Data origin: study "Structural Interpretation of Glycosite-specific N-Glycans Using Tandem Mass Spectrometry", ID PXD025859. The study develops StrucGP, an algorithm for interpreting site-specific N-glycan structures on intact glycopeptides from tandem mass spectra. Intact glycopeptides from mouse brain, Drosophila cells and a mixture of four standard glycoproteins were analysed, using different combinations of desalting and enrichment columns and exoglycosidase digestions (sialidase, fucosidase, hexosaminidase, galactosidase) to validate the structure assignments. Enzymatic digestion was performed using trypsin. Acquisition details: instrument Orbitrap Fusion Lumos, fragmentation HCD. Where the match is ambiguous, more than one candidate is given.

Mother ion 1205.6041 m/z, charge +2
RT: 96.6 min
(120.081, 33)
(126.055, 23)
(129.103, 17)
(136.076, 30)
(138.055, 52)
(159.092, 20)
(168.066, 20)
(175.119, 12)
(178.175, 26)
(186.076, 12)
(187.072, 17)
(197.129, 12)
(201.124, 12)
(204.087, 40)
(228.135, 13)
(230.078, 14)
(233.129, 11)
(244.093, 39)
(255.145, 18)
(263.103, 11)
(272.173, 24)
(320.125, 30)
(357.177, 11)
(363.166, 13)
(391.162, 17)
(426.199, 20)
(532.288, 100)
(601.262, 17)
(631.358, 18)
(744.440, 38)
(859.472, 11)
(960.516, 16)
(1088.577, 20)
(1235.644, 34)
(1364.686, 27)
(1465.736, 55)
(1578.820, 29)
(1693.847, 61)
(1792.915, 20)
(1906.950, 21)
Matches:
  FDGALNVDLTEFQTN[+0.9840]LVPYPR [99%]
Modifications: deamidation on N15
Cleavages seen: 18 of 20
Neutral mass: 2409.194 Da
Order not shown by the fragments: F1-D2, P18-Y19
Matched peaks: {"120.081": "imm. F", "136.076": "imm. Y", "175.119": "y(1)", "197.129": "internal VP", "228.135": "internal LN", "244.093": "internal DGA", "255.145": "y(2)-17", "263.103": "b(2)", "272.173": "y(2)", "320.125": "b(3)", "357.177": "internal DGAL", "363.166": "a(4)", "391.162": "b(4)", "532.288": "y(4)", "601.262": "b(6)-17", "631.358": "y(5)", "744.440": "y(6)", "859.472": "y(7)", "960.516": "y(8)", "1088.577": "y(9)", "1235.644": "y(10)", "1364.686": "y(11)", "1465.736": "y(12)", "1578.820": "y(13)", "1693.847": "y(14)", "1792.915": "y(15)", "1906.950": "y(16)"}